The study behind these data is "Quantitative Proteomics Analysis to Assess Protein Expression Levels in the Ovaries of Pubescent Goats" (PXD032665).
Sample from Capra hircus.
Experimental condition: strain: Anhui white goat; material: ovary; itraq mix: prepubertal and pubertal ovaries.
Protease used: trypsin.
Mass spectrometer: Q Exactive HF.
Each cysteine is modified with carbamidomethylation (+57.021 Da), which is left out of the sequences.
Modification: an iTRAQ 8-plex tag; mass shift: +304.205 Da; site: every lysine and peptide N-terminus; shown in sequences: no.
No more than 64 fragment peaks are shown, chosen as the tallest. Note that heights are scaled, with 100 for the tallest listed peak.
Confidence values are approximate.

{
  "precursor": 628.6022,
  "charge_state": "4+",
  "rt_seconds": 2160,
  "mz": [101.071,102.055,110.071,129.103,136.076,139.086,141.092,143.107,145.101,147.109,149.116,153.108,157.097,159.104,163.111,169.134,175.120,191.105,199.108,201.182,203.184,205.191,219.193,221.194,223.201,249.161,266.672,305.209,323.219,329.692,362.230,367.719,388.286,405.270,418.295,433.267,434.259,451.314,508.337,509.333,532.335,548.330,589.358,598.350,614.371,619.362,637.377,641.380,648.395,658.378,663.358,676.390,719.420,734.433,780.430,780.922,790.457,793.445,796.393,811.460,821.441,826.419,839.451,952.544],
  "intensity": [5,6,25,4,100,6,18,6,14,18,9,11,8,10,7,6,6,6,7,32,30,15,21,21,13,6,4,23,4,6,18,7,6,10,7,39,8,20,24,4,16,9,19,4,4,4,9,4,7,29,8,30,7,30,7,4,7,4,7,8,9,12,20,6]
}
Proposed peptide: GAVGSYIYDKDPEGK (confidence 99%)
Modified residues: only the fixed ones; Chemical formula: C92[13C]21H179N26[15N]3O34; Calculated monoisotopic mass: 2510.3785 Da; Precursor error: +0.5 ppm; Intensity explained: 57%; Cleavages seen: 12 of 14; Precursor neutral mass: 2510.380 Da
Fragment annotation: 136.076 -> imm Y; 433.267 -> b2; 734.433 -> y4; 676.390 -> b5; 658.378 -> b5-H2O; 508.337 -> y2; 305.209 -> cleaved tag; 839.451 -> b6; 451.314 -> y1; 589.358 -> b4; 362.230 -> b1; 532.335 -> b3; 826.419 -> internal YDKD; 405.270 -> a2; 637.377 -> y3; 548.330 -> internal DK; 821.441 -> b6-H2O; 811.460 -> a6; 663.358 -> internal DKD; 157.097 -> internal VG; 648.395 -> a5; 367.719 -> y4++; 780.430 -> y8++; 952.544 -> b7; 102.055 -> imm E; 129.103 -> internal VG-CO; 641.380 -> y6++; 619.362 -> y3-H2O